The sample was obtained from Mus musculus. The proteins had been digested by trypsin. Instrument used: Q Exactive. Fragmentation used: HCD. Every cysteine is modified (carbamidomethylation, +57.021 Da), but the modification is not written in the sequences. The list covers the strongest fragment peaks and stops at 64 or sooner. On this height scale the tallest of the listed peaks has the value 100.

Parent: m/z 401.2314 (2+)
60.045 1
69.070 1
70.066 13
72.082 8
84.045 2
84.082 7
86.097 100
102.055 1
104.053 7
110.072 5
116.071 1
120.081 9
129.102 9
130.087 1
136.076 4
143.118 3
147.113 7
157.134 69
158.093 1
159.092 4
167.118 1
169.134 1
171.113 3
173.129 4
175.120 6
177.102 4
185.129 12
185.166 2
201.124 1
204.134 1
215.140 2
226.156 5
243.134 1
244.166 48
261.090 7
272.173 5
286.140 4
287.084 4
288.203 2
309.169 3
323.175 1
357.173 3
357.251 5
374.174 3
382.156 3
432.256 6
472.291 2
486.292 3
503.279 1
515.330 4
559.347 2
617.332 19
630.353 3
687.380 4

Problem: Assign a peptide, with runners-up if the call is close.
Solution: AIMEIPK 98%

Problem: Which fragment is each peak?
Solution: imm P (70.07) | imm E-H2O (84.05) | imm K-NH3 (84.08) | imm L/I (86.10) | imm E (102.06) | imm M (104.05) | y1-H2O (129.10) | y1-NH3 (130.09) | y1 (147.11) | a2 (157.13) | b2-H2O (167.12) | b2 (185.13) | int(EI-CO) (215.14) | y2-H2O (226.16) | int(EI) (243.13) | y2 (244.17) | int(ME) (261.09) | y5 2+ (309.17) | y3 (357.25) | int(IME) (374.17) | y4 (486.29) | y5 (617.33)